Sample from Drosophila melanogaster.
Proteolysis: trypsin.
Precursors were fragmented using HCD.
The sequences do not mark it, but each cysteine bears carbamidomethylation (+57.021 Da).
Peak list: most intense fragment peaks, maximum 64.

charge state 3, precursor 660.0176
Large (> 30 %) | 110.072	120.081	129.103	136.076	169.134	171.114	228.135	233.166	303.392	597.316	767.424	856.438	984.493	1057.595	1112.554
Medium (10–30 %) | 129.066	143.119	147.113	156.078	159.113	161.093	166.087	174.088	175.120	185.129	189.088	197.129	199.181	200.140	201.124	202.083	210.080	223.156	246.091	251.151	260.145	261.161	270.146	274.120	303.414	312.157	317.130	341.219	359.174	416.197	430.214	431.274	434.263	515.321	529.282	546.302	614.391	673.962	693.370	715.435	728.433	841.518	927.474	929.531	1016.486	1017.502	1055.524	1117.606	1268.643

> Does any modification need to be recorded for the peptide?
No modifications to list.

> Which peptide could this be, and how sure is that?
* HIAFGAIGVGAGAYFDQKR, 0.99

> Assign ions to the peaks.
110.072 -> immonium H, 120.081 -> immonium F, 129.066 -> internal GA, 136.076 -> immonium Y, 143.119 -> internal IG-CO, 171.114 -> internal IG, 175.120 -> y1, 185.129 -> internal IA, 223.156 -> a2, 228.135 -> internal VGA, 251.151 -> b2, 341.219 -> internal AIGV, 431.274 -> y3, 546.302 -> y4, 597.316 -> b6, 693.370 -> y5, 767.424 -> b8, 856.438 -> y6, 927.474 -> y7, 984.493 -> y8, 1055.524 -> y9, 1112.554 -> y10, 1268.643 -> y12

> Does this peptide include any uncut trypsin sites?
After K18; 1 in total.